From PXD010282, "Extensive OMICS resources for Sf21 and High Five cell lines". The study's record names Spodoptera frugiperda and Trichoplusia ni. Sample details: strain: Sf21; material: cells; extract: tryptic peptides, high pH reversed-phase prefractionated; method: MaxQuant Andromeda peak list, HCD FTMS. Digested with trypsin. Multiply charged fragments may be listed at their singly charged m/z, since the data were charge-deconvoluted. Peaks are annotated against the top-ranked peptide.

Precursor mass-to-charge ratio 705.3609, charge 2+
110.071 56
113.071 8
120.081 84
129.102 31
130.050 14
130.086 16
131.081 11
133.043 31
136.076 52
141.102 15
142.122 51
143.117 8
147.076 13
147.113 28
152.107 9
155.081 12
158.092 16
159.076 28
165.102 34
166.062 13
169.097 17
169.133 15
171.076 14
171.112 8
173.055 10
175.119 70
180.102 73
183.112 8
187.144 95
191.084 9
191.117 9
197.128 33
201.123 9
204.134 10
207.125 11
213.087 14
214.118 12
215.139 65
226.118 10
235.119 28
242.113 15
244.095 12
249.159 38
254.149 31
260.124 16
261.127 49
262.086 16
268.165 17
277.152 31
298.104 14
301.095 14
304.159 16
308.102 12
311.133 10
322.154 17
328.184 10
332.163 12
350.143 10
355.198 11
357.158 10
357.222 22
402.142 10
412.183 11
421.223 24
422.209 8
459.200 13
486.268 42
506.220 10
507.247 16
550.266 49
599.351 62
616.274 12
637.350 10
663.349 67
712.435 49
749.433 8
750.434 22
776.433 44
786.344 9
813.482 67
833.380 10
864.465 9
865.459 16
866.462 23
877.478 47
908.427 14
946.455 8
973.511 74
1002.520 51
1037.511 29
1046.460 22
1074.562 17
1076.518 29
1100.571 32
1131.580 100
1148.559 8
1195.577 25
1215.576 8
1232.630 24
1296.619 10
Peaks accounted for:
175.12 y1+
322.15 y2+
421.22 y3+
550.27 y4+
663.35 y5+
776.43 y6+
877.48 y7+
1037.51 y8+
1195.58 y10+
1296.62 y11+
215.14 b2+
158.09 y1-NH3+
357.22 y3-CH4SO+
486.27 y4-CH4SO+
599.35 y5-CH4SO+
712.44 y6-CH4SO+
813.48 y7-CH4SO+
973.51 y8-CH4SO+
1074.56 y9-CH4SO+
1131.58 y10-CH4SO+
1232.63 y11-CH4SO+
197.13 b2-H2O+
254.15 b3-H2O+
355.20 b4-H2O+
616.27 b6-H2O+
187.14 a2+
242.11 int. TGT-H2O
260.12 int. TGT
133.04 C(cam) immonium
Interpretation: ITGTC(+57.02)TLLEVM(+15.99)R
Assignment confidence: very high, 99%
Modified residues: carbamidomethylation on C5 and oxidation on M11; Theoretical neutral mass: 1408.7054 Da; Error: +1.3 ppm; Explained intensity: 46%; Backbone bonds with an ion: 10 of 11; Termini: one end was not made by the enzyme; Stretches of unproven order: G3-T4